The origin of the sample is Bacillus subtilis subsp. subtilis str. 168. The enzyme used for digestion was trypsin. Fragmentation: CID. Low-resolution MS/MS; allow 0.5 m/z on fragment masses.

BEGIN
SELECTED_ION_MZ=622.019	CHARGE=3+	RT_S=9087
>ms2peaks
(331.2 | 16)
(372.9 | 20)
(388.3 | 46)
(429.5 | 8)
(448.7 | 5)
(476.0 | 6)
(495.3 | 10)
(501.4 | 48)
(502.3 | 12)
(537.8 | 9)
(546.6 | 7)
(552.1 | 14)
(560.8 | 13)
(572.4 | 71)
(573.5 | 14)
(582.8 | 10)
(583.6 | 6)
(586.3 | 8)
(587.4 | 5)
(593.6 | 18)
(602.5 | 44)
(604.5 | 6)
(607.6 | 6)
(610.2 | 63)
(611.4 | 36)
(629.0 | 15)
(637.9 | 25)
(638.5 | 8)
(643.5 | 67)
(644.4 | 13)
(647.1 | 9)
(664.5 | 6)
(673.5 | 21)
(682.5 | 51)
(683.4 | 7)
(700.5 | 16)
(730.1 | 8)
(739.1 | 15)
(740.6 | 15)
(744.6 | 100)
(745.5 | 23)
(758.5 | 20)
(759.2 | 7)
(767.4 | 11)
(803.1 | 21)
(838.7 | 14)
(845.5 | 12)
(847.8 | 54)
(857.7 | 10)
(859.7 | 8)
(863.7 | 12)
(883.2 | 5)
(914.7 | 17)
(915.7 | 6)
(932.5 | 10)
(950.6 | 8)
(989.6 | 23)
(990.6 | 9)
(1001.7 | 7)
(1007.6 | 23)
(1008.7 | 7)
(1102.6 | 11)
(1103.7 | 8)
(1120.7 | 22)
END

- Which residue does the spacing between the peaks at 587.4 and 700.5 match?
  The spacing of 113.1 matches leucine or isoleucine (L/I), whose residue mass is 113.1.

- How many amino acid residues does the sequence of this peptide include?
  Residues: 19.

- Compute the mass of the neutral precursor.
  The neutral mass is 1863.035 Da, from (m/z − 1.00728) × 3.

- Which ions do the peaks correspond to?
  331.2 is y3; 388.3 is y4; 501.4 is y5; 572.4 is y6; 643.5 is y7; 744.6 is y8; 372.9 is y8^2+; 857.7 is y9; 429.5 is y9^2+; 914.7 is y10; 1001.7 is y11; 582.8 is y12^2+; 740.6 is y15^2+; 847.8 is y17^2+; 883.2 is y18^2+; 587.4 is b6; 700.5 is b7; 863.7 is b8; 950.6 is b9; 476.0 is b9^2+; 1007.6 is b10; 1120.7 is b11; 560.8 is b11^2+; 647.1 is b13^2+; 682.5 is b14^2+; 739.1 is b15^2+; 767.4 is b16^2+; 803.1 is b17^2+; 859.7 is b18^2+; 845.5 is b8-18; 932.5 is b9-18; 989.6 is b10-18; 495.3 is b10-18^2+; 552.1 is b11-18^2+; 602.5 is b12-18^2+; 673.5 is b14-18^2+; 730.1 is b15-18^2+; 758.5 is b16-18^2+; 502.3 is y5 isotope; 573.5 is y6 isotope; 644.4 is y7 isotope; 745.5 is y8 isotope; 915.7 is y10 isotope; 990.6 is b10-18 isotope; 1008.7 is b10 isotope

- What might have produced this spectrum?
  VATLSDIYSGITAAIGALK (prob. 0.99)

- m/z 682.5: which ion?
  The ion observed at m/z 682.5 is b14^2+. It represents the first 14 residues (VATLSDIYSGITAA), charge 2+.

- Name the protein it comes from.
  Citrate synthase 2 (citZ, P39120), residues 196 to 214.